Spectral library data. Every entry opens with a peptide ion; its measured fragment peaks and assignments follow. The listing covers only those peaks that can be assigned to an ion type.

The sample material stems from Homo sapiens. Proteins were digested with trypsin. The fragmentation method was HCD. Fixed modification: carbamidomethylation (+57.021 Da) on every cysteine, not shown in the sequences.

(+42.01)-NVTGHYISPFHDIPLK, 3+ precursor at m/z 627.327
(110.0708, 37) (H immonium), (120.0799, 26) (F immonium), (129.0650, 22) (a1),
(129.1018, 32) (y1-H2O), (130.0858, 33) (y1-NH3), (136.0748, 27) (Y immonium),
(147.1124, 76) (y1), (228.1331, 100) (a2), (238.1175, 20) (b2-H2O),
(256.1282, 34) (b2), (260.1961, 15) (y2), (296.1345, 25) (int(TGH)),
(357.2487, 57) (y3), (470.3375, 20) (y4), (483.7742, 17) (y8++),
(527.2966, 15) (y9++), (542.2904, 16) (y14+++), (575.3146, 15) (y10-NH3++),
(665.3734, 23) (y11++), (705.8243, 38) (b12++), (762.3976, 28) (y13++),
(812.9256, 66) (y14++), (1053.5627, 30) (y9)
Confidence in the match: very strong

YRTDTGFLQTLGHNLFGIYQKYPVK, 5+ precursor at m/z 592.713
(110.0713, 8) (H immonium), (120.0804, 100) (F immonium), (129.1017, 26) (y1-H2O),
(130.0858, 21) (y1-NH3), (136.0750, 46) (Y immonium), (147.1121, 26) (y1),
(303.1430, 11) (b2-NH3), (343.2318, 40) (y3), (412.1890, 7) (b7-H2O++),
(463.2604, 16) (y7++), (488.2844, 7) (y4-H2O), (506.2956, 32) (y4),
(536.2361, 22) (b4), (548.3096, 7) (y9++), (548.8119, 7) (y9++ 13C),
(555.3044, 10) (y14+++), (583.2867, 13) (b10-H2O++), (621.8441, 8) (y10++),
(626.6791, 8) (y16+++), (634.3918, 20) (y5), (676.3021, 8) (b6-H2O),
(694.3109, 74) (b6), (735.4022, 9) (y12++), (745.4265, 10) (y6-NH3),
(813.3840, 31) (a7), (832.4579, 11) (y14++), (841.3792, 70) (b7),
(925.5117, 28) (y7), (939.5122, 7) (y16++), (1095.6112, 14) (y9)
Confidence in the match: very strong

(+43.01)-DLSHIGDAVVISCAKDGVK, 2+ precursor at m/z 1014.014
(129.1018, 12) (y1-H2O), (147.1127, 7) (y1), (197.1030, 9) (int(SH-CO)),
(223.1548, 12) (int(HI-CO)), (225.0978, 10) (int(SH)), (251.1499, 12) (int(HI)),
(272.1228, 12) (b2), (303.2016, 26) (y3), (338.1812, 15) (int(LSH)),
(341.1454, 9) (b3-H2O), (359.1559, 8) (b3), (400.2178, 6) (y4-H2O),
(418.2282, 17) (y4), (468.2183, 29) (a4), (478.2026, 52) (b4-H2O),
(496.2131, 100) (b4), (546.3219, 16) (y5), (581.3011, 6) (a5),
(609.2980, 29) (b5), (617.3565, 13) (y6), (666.3185, 11) (b6),
(777.3881, 8) (y7), (781.3461, 19) (b7), (834.9364, 12) (y16++),
(835.4387, 23) (y16++ 13C), (852.3803, 20) (b8), (864.4224, 45) (y8),
(878.4506, 10) (y17++), (934.9903, 9) (y18++), (951.4504, 21) (b9),
(977.5044, 33) (y9), (1005.4960, 9) (precursor-NH3++), (1050.5237, 18) (b10),
(1076.5713, 28) (y10), (1163.5991, 10) (b11), (1175.6462, 13) (y11),
(1246.6758, 22) (y12), (1361.7120, 14) (y13), (1400.7043, 10) (y14-H2O),
(1418.7251, 87) (y14), (1531.8125, 28) (y15)
Confidence in the match: very strong

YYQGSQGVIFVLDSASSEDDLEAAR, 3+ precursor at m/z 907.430
(246.1572, 21) (y2), (285.1563, 15) (int(QGV)), (299.1385, 58) (a2),
(317.1925, 79) (y3), (327.1310, 22) (b2), (446.2391, 23) (y4),
(559.3221, 100) (y5), (674.3478, 66) (y6), (789.3728, 46) (y7),
(883.3932, 25) (b8), (918.4193, 27) (y8), (996.4983, 25) (b9),
(1005.4518, 43) (y9), (1092.4796, 60) (y10), (1163.5222, 13) (y11),
(1250.5579, 29) (y12), (1365.5913, 13) (y13)
Confidence in the match: very strong